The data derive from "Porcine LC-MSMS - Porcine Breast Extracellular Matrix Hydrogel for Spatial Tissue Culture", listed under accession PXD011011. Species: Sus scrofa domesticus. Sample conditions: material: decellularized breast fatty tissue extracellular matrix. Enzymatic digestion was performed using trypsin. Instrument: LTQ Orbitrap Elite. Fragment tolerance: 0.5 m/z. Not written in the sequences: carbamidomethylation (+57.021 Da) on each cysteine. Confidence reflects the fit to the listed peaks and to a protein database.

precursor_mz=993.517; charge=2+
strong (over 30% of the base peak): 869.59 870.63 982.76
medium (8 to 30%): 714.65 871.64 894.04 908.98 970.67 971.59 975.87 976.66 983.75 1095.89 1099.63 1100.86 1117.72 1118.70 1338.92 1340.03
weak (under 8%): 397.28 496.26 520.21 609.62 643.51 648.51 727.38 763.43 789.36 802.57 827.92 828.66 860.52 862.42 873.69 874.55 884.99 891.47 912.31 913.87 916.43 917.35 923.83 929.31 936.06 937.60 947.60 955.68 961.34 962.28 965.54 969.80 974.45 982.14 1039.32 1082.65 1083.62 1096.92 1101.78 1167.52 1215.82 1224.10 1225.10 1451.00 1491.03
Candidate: SFGDLQDQLLPYIVGIAH
Certainty: very high, 99%
Modified residues: none | Molecular formula: C92H140N22O27 | Matched intensity: 54% | Cleavages seen: 8 of 17 | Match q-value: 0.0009 | Precursor neutral mass: 1985.019 Da
Peak assignments:
- 397.28: y4
- 609.62: y6
- 648.51: b6
- 763.43: b7
- 869.59: y8
- 870.63: y8 iso1
- 891.47: b8
- 982.76: y9
- 983.75: y9 iso1
- 1095.89: y10
- 1096.92: y10 iso1
- 1099.63: b10-H2O
- 1117.72: b10
- 1118.70: b10 iso1
- 1338.92: y12
- 1340.03: y12 iso1
- 1491.03: b13